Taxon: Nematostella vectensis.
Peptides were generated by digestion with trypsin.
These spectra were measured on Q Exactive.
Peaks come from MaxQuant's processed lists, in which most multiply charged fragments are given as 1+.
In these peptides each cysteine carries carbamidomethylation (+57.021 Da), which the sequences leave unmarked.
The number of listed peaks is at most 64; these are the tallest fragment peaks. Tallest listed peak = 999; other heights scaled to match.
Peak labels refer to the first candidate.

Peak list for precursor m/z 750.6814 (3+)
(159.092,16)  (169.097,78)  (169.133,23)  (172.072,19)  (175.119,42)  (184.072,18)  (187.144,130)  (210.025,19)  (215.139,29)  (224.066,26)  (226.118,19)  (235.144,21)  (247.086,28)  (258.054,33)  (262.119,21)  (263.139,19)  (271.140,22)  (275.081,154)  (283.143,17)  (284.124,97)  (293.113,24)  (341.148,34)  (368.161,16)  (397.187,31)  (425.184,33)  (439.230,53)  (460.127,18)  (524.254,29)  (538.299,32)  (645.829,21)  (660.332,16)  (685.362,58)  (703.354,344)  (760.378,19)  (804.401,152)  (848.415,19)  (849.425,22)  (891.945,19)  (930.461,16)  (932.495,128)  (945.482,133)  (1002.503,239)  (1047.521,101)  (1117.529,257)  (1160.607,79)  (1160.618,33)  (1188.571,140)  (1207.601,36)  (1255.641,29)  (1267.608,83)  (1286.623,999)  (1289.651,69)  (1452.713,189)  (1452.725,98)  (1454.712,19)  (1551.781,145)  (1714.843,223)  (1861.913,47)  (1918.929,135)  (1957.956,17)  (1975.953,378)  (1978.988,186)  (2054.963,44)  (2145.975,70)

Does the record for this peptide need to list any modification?
No, nothing to report.

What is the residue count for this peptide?
The peptide is 19 residues long.

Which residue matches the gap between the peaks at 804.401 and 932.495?
The residue mass of lysine (K) is 128.095, which matches the gap of 128.094.

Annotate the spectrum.
y1: 175.119
y6: 703.354
y7: 804.401
y8: 932.495
y9: 1047.521
y10: 1160.607
y11: 1289.651
y12: 1452.713
y13: 1551.781
y14: 1714.843
y15: 1861.913
y16: 1918.929
y17: 1975.953
b2: 275.081
y17-H2O: 1957.956
b2-NH3: 258.054
a2: 247.086
internal PA: 169.097
internal YV-CO: 235.144
internal GGF: 262.119
internal YV: 263.139
internal YE: 293.113
internal GFY: 368.161
internal GGFY: 425.184

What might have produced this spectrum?
#1 NCGGFYVYELDKTPACSLR | secure

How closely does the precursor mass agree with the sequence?
Compared with the calculated m/z (750.6821), the error amounts to -1.0 ppm.

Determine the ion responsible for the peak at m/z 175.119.
Peak at m/z 175.119, assigned y1: the last residue (R), charge 1+.

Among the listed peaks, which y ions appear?
y1, y6, y7, y8, y9, y10, y11, y12, y13, y14, y15, y16 and y17.

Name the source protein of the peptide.
UMOD/GP2/OIT3-like D8C domain-containing protein (NEMVEDRAFT_v1g242253, A7S1S9), residues 266 to 284.